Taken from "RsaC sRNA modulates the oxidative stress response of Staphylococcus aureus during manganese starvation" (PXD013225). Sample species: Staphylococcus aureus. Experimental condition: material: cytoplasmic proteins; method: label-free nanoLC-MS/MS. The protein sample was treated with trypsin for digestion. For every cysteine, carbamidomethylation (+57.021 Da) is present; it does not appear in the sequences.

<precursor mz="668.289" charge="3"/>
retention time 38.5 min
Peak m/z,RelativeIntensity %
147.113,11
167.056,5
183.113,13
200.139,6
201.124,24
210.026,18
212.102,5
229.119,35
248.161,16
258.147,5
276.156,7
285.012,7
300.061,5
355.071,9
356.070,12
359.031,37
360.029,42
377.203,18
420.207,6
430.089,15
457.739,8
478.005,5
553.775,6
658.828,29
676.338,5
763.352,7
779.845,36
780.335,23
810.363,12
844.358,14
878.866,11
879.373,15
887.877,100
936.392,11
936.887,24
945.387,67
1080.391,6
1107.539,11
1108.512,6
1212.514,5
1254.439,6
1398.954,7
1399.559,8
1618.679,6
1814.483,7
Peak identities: [(147.11, "y1+"), (201.12, "a2+"), (229.12, "b2+"), (258.15, "y2-H2O+"), (276.16, "y2+"), (377.20, "y3+"), (779.85, "y14++"), (810.36, "y7+"), (844.36, "y15++"), (878.87, "y16-H2O++"), (879.37, "y16-H2O++ 13C"), (887.88, "y16++"), (936.39, "y17-H2O++"), (936.89, "y17-H2O++ 13C"), (945.39, "y17++")]
Candidate: IDSESSRTDSDSSMQTEK
Certainty: fairly high, 90%
Runners-up: n/a
Mods: none
Formula: C76H127N23O38S
Calculated mass: 2001.8433 Da
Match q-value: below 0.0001
Organism: Staphylococcus aureus
Measured neutral mass: 2001.845 Da
Residues whose order the peaks leave open: S5-D11, S12-Q15